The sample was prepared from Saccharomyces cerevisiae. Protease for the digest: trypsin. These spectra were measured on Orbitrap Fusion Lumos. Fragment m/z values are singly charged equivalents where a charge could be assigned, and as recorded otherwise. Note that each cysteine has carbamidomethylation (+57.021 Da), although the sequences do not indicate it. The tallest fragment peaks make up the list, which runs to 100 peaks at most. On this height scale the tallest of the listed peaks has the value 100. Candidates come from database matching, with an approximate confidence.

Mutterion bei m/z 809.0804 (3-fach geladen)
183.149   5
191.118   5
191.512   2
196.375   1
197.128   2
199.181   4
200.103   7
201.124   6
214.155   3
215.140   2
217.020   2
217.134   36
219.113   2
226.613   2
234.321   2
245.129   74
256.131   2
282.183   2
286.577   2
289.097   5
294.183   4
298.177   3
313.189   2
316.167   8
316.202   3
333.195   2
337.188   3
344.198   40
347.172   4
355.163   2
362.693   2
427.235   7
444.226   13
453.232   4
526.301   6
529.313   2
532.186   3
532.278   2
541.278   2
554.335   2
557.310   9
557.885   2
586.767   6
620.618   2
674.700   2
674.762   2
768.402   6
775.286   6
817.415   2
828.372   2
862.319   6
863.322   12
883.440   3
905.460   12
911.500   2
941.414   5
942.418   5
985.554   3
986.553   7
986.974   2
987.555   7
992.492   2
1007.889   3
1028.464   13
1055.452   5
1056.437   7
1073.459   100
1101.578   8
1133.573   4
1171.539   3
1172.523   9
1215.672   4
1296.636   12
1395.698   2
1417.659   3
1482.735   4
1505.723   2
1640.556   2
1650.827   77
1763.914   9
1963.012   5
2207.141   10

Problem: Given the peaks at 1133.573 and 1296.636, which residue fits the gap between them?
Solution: Observed difference: 163.063. Matching residue: tyrosine (Y). Residue mass: 163.063.

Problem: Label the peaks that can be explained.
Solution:
- 294.183: y2
- 768.402: y6
- 905.460: y7
- 453.232: y7++
- 1133.573: y9
- 1296.636: y10
- 1395.698: y11
- 1482.735: y12
- 1650.827: y14
- 1763.914: y15
- 1963.012: y17
- 2207.141: y19
- 219.113: b2
- 316.167: b3
- 444.226: y7-H2O++
- 191.118: a2
- 256.131: internal PAS
- 282.183: internal IPA
- 313.189: internal AQI
- 347.172: internal FAQ
- 557.310: internal PFAQI

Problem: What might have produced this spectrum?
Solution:
1) AFPFAQIPASVYEVHMETLFK (99%)

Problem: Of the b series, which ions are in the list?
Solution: b2 and b3.

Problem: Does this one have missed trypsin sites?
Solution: None were missed.

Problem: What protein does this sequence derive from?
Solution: Ribosome biogenesis protein MAK21 (MAK21, Q12176), residues 567 to 587.

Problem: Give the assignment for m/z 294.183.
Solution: The ion at m/z 294.183 is y2, corresponding to the last 2 residues (FK), charge 1+.